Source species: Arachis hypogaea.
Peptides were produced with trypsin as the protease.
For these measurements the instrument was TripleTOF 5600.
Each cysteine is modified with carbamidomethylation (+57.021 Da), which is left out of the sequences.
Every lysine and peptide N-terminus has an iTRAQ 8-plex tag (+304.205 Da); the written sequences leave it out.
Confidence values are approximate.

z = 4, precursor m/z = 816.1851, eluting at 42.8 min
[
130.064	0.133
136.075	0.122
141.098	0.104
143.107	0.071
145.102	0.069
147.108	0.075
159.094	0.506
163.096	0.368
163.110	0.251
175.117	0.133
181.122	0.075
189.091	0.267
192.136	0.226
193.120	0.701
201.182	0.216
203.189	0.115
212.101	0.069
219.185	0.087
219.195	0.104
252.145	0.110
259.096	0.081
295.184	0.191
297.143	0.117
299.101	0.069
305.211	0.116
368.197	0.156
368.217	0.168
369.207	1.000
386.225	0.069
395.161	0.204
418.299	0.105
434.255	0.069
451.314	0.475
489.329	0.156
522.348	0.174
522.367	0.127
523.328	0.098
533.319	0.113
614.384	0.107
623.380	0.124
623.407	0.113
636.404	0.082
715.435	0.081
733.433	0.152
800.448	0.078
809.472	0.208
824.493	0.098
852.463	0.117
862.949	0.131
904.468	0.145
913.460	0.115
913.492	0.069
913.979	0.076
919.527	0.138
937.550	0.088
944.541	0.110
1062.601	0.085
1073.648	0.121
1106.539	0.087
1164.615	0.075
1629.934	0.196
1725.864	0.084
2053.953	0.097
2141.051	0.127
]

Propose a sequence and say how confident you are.
LAPEHPLPTAYDDTWEAIQWTAK
How sure: firm

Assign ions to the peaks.
| m/z | ion |
|---|---|
| 451.314 | y1 |
| 522.348 | y2 |
| 623.407 | y3 |
| 809.472 | y4 |
| 937.550 | y5 |
| 418.299 | b1 |
| 489.329 | b2 |
| 715.435 | b4 |
| 862.949 | b13^2 |
| 913.460 | b14^2 |
| 2141.051 | b16 |
| 1106.539 | b17^2 |
| 919.527 | y5-18 |
| 904.468 | b14-18^2 |
| 136.075 | imm. Y |
| 159.094 | imm. W |
| 305.211 | cleaved tag |

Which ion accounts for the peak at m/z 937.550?
You are looking at y5 at m/z 937.550, which corresponds to the last 5 residues (QWTAK), charge 1+.

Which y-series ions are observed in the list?
y1, y2, y3, y4 and y5.